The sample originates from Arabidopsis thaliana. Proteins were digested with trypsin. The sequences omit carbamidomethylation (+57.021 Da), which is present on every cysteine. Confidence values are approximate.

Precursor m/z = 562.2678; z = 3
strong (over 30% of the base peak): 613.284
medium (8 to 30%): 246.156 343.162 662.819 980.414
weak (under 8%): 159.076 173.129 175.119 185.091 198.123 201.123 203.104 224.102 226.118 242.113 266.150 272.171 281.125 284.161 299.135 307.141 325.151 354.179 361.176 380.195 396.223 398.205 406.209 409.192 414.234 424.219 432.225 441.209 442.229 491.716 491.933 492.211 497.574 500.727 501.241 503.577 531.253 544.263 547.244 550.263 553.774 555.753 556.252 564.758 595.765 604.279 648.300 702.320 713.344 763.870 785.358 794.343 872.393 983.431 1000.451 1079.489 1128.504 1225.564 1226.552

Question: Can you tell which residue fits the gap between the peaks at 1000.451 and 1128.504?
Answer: The match is glutamine (Q): gap 128.053, residue mass 128.059.

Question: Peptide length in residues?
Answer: 16 residues long.

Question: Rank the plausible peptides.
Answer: GTTTVPQQSHTDADAR
Match probability: 99%

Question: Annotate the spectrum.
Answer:
m/z 175.119: y1 +R
m/z 246.156: y2 +A
m/z 432.225: y4 +AD
m/z 547.244: y5 +D
m/z 648.300: y6 +T
m/z 785.358: y7 +H
m/z 872.393: y8 +S
m/z 1000.451: y9 +Q
m/z 500.727: y9++
m/z 1128.504: y10 +Q
m/z 564.758: y10++
m/z 1225.564: y11 +P
m/z 613.284: y11++
m/z 713.344: y13++ +TV
m/z 763.870: y14++ +T
m/z 159.076: b2 +GT
m/z 361.176: b4 +TT
m/z 662.819: b13++
m/z 983.431: y9-NH3
m/z 491.716: y9-H2O++
m/z 492.211: y9-NH3++
m/z 555.753: y10-H2O++
m/z 556.252: y10-NH3++
m/z 604.279: y11-H2O++
m/z 242.113: b3-H2O
m/z 343.162: b4-H2O
m/z 442.229: b5-H2O
m/z 173.129: int TV-CO
m/z 185.091: int TT-H2O
m/z 201.123: int TV
m/z 203.104: int TT
m/z 226.118: int PQ
m/z 354.179: int PQQ
m/z 441.209: int PQQS